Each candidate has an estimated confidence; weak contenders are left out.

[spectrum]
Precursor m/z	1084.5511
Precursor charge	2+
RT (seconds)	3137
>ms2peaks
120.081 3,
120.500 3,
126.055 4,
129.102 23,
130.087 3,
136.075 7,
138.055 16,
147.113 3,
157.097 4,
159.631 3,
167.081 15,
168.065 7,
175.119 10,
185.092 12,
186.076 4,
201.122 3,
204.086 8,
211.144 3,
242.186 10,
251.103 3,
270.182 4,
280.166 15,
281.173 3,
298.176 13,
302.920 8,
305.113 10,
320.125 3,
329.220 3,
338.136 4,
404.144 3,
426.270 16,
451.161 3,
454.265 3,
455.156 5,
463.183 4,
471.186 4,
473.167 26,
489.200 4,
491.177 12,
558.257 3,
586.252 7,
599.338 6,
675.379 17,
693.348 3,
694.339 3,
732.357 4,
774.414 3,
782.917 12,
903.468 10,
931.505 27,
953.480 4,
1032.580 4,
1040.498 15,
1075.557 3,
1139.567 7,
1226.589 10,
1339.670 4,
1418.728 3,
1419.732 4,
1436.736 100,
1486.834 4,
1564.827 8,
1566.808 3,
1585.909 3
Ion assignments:
- y1 +R, 175.119
- y6, 675.379
- y9 +SYD, 1040.498
- y10 +V, 1139.567
- y11 +S, 1226.589
- y12 +L, 1339.670
- y13 +P, 1436.736
- y14 +K, 1564.827
- y14 2+, 782.917
- y17 2+ +PSL, 931.505
- b3 +[+27.9949]-YDP, 404.144
- b4 +S, 491.177
- b6 +LK, 732.357
- y13-H2O, 1418.728
- y14-NH3 2+, 774.414
- b4-H2O, 473.167
- b5-H2O, 586.252
- a4, 463.183
- PS-CO internal, 157.097
- PS-H2O internal, 167.081
- PS internal, 185.092
- SL internal, 201.122
- PL internal, 211.144
- LK internal, 242.186
- SY internal, 251.103
- PSL-H2O internal, 280.166
- PSL internal, 298.176
- SLK internal, 329.220
- PSLK internal, 426.270
- Imm-Y, 136.075
- y13-H2O isotope, 1419.732
Putative IDs:
* [+27.9949]-YDPSLKPLSVSYDQATSLR - 90%
Mods: formylation on the N-terminus
Elemental formula: C96H150N24O33
Monoisotopic mass: 2167.0797 Da
Precursor error: +3.7 ppm

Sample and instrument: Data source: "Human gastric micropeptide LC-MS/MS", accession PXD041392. The sample was sourced from Homo sapiens. Sample conditions: extract: 3-10 kDa ultrafiltration fraction. The proteins underwent trypsin digestion. Which instrument and fragmentation? Orbitrap Fusion Lumos and HCD.